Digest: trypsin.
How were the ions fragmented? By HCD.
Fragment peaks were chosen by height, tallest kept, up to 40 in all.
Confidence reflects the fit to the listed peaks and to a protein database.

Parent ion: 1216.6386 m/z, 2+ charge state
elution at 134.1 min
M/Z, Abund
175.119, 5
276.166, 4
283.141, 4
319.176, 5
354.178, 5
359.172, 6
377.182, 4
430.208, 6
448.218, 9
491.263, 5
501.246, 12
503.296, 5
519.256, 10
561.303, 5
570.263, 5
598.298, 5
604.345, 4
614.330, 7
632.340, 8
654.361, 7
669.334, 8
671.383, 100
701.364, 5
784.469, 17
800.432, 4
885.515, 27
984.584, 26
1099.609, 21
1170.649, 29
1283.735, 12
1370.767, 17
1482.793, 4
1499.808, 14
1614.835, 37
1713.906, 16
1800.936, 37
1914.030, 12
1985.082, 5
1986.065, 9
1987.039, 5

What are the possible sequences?
AAGFTALSVDESLADVTLPANLTR (prob. 0.99)

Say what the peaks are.
175.119: y1
276.166: y2
503.296: y4
671.383: y6
784.469: y7
885.515: y8
984.584: y9
1099.609: y10
1170.649: y11
1283.735: y12
1370.767: y13
1499.808: y14
1614.835: y15
1713.906: y16
1800.936: y17
1914.030: y18
448.218: b5
519.256: b6
632.340: b7
654.361: y6-NH3
1482.793: y14-NH3
430.208: b5-H2O
501.246: b6-H2O
614.330: b7-H2O
701.364: b8-H2O
800.432: b9-H2O
491.263: a6
604.345: a7
283.141: internal PAN
377.182: internal AGFT

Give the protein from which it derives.
Glycine dehydrogenase (decarboxylating) (gcvP, Q6MPZ6, Bdellovibrio bacteriovorus), residues 443 to 466.

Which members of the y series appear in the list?
y1, y2, y4, y6, y7, y8, y9, y10, y11, y12, y13, y14, y15, y16, y17 and y18.

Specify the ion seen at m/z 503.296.
m/z 503.296, ion y4, the last 4 residues (NLTR), charge 1+.